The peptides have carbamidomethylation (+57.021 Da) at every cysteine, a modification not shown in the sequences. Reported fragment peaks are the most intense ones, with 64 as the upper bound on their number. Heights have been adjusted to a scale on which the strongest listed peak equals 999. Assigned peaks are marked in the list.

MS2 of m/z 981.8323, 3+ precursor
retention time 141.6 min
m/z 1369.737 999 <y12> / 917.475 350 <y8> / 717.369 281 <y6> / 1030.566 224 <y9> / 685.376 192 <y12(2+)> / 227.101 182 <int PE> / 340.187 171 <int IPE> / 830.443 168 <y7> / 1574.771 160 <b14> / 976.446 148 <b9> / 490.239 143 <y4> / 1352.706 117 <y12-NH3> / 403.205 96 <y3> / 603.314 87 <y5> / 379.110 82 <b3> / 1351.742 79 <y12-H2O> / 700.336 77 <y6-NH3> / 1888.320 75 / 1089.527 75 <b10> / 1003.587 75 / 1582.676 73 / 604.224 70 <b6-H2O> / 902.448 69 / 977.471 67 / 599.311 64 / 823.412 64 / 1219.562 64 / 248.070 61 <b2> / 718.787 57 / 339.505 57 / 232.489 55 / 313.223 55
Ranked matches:
1) SCMAATLQIIEENIPELLSLNLSNNR (confidence 0.90)
Mods: only the fixed ones | Theoretical neutral mass: 2942.4841 Da | Precursor mass error: -3.1 ppm | Bonds covered: 12 of 25 | Measured neutral mass: 2942.475 Da

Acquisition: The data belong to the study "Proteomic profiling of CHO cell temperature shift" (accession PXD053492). Sample source (organism): Cricetulus griseus. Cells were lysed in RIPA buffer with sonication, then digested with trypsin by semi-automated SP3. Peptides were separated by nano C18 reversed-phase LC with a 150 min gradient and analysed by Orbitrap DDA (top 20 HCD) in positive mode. Conditions of this sample: strain: CHO-K1 (monoclonal antibody producing); material: cells; medium: SFM-II; treatment: temperature shift to 31 °C. The proteins underwent trypsin digestion. Run on Orbitrap Eclipse, fragmented with HCD.